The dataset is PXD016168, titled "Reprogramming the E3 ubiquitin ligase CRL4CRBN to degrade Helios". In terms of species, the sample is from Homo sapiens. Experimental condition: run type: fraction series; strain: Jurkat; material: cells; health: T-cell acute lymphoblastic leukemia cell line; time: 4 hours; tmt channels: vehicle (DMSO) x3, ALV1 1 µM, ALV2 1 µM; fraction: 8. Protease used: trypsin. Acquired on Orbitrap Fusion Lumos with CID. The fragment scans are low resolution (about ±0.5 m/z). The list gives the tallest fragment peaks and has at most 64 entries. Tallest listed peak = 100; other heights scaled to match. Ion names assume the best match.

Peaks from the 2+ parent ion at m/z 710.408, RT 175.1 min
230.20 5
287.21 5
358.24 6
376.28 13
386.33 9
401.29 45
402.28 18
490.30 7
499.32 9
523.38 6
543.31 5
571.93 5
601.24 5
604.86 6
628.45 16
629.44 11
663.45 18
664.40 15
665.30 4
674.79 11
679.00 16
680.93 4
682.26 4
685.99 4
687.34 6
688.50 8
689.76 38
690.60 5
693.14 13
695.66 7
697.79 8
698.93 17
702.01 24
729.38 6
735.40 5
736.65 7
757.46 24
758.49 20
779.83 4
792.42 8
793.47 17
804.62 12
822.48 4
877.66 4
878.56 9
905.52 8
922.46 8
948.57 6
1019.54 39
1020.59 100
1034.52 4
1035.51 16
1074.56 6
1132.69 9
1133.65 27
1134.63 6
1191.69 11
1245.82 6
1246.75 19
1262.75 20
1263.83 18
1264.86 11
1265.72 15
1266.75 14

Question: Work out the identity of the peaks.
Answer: y3 +LIR (401.29) | y5 +FD (663.45) | y6 +E (792.42) | y8 +LE (1034.52) | y9 +V (1133.65) | b1 +[TMT6plex]-G (287.21) | b2 +V (386.33) | b3 +L (499.32) | b4 +E (628.45) | b5 +E (757.46) | b7 +FD (1019.54) | b8 +L (1132.69) | b9 +I (1245.82) | a2 (358.24) | a5 (729.38) | y9 iso1 (1134.63)

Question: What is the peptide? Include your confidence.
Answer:
1. [TMT6plex]-GVLEEFDLIR - confident, 99%

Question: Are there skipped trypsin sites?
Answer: None.

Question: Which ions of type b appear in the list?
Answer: b1, b2, b3, b4, b5, b7, b8 and b9.

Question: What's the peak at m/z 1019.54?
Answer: m/z 1019.54 is b7: the first 7 residues (GVLEEFD), charge 1+.